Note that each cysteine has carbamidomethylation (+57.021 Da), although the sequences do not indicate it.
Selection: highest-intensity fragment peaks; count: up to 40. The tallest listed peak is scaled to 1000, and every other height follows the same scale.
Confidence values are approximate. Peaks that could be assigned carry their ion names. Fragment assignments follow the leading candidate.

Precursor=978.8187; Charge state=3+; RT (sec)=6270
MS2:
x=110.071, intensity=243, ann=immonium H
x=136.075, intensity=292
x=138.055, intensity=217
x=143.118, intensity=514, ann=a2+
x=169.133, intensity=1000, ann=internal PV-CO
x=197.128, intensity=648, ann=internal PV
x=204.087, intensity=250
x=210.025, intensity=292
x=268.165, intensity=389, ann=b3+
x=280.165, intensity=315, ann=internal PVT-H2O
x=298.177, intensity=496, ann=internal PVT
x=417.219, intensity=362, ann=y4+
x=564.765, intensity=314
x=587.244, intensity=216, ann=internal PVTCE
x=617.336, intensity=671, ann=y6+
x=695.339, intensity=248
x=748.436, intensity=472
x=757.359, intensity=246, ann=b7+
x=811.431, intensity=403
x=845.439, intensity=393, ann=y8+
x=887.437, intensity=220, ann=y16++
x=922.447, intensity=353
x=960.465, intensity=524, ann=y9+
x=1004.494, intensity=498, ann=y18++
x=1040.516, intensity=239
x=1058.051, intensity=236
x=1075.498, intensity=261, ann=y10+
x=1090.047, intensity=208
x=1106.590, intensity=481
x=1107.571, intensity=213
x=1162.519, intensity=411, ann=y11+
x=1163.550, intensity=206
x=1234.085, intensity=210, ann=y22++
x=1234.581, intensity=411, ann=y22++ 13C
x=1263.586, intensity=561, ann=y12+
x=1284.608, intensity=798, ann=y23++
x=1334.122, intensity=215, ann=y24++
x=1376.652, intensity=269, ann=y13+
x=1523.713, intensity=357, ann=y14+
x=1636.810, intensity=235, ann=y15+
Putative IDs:
- GLPVTCEVAPHHLFLTSDDLDTVGQGR: 0.99
Monoisotopic mass: 2933.4342 Da
Error: +0.0 ppm
Intensity explained: 70%
Cleavages seen: 16 of 26
Precursor neutral mass: 2933.434 Da
Order taken from the database: G1-P3, C6-E7, V8-A9, P10-H11, L20-D21, T22-V23, G24-R27

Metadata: The biological source of the sample is Dreissena rostriformis bugensis. Experimental condition: material: digestive gland. Enzyme used for proteolysis: trypsin. The mass spectrometer was Q Exactive HF-X.